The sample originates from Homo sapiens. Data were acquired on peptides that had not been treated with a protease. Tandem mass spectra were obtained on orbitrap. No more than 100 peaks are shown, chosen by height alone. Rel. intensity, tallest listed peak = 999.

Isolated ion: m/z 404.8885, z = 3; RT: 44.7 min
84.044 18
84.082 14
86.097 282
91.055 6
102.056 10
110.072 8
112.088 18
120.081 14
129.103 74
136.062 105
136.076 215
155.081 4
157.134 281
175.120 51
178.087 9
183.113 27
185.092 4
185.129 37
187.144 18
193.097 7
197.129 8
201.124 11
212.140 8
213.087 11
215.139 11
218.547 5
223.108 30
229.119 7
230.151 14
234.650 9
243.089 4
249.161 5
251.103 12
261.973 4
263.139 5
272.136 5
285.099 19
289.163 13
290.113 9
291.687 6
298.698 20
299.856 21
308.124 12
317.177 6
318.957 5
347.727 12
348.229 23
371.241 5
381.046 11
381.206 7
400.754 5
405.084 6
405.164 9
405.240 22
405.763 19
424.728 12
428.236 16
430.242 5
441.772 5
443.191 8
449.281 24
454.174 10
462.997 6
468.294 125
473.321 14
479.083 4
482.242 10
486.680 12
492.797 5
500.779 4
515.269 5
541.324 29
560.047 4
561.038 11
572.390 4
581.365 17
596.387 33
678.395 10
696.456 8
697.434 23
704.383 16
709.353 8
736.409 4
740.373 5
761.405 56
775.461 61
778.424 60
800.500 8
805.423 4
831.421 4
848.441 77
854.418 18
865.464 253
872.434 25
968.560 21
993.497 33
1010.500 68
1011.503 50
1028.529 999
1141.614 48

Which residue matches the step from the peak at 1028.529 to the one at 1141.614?
Delta = 113.085; match: leucine or isoleucine (L/I) (residue mass 113.084).

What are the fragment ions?
175.120 = y1; 289.163 = y2; 865.464 = y7; 1028.529 = y8; 1141.614 = y9; 185.129 = b2; 272.136 = y2-NH3; 428.236 = y3-NH3; 541.324 = y4-NH3; 704.383 = y5-NH3; 761.405 = y6-NH3; 381.206 = y6-NH3++; 848.441 = y7-NH3; 157.134 = a2; 223.108 = int YS-CO; 251.103 = int YS; 290.113 = int YSG-H2O; 308.124 = int YSG; 86.097 = L/I immonium; 112.088 = R-NH3 immonium; 136.076 = Y immonium

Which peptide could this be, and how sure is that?
AIYSGYIRNR [99%]

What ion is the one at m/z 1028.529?
You are looking at y8 at m/z 1028.529, which corresponds to the last 8 residues (YSGYIRNR), charge 1+.

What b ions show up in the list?
b2.

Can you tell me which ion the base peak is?
The peak at m/z 1028.529 belongs to y8, i.e. the last 8 residues (YSGYIRNR), charge 1+.